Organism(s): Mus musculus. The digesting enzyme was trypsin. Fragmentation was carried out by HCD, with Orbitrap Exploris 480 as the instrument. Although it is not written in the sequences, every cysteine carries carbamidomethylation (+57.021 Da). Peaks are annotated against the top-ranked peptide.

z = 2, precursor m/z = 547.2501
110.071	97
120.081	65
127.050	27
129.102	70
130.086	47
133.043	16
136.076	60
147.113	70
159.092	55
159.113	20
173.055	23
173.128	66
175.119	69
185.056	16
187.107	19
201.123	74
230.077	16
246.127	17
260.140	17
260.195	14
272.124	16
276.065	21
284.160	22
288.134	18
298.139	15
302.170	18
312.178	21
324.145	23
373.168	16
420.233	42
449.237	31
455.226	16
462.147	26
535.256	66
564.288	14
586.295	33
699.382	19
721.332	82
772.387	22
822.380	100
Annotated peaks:
| m/z | ion |
|---|---|
| 147.11 | y1 |
| 260.20 | y2 |
| 535.26 | y4 |
| 721.33 | y5 |
| 822.38 | y6 |
| 173.06 | b2 |
| 272.12 | b3 |
| 373.17 | b4 |
| 129.10 | y1-H2O |
| 130.09 | y1-NH3 |
| 462.15 | internal WDC |
| 133.04 | C(cam) immonium |
| 159.09 | W immonium |
Sequence: GDVTWDCIK [99%]
Error: -4.9 ppm
Intensity explained: 41%
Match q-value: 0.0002
Observed mass: 1092.486 Da
Order not shown by the fragments: G1-D2, D6-C7
Likely co-fragmented peptide: SLTMVEDNEDDDEDGEELLHHHR (5+), giving y1 175.12, b2 201.12, b3 302.17, y2 312.18, y3 449.24, y4 586.30, y5 699.38